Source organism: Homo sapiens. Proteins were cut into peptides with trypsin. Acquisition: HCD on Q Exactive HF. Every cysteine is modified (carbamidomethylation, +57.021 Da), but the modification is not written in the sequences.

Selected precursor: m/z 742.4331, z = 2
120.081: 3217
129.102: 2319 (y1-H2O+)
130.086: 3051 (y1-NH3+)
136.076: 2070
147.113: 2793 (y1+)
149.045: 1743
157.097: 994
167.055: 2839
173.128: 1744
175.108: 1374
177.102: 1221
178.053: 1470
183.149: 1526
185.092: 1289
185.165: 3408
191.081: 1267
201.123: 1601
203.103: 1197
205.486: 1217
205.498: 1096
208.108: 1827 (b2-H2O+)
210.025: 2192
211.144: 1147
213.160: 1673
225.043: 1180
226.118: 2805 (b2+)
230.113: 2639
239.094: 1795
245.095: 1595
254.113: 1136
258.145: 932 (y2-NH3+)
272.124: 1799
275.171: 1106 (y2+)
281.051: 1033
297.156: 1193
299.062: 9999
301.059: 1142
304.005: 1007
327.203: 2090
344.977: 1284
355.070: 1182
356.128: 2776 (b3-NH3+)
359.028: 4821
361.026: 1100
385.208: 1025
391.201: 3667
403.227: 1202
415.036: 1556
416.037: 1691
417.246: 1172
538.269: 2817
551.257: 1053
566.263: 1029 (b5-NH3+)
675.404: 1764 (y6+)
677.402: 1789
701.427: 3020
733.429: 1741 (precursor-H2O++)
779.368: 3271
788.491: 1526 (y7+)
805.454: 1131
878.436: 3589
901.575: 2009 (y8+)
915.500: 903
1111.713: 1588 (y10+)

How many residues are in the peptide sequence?
Peptide length = 13 residues.

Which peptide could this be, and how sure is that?
QPM[+15.9949]PIILSSLLQK (prob. 99%)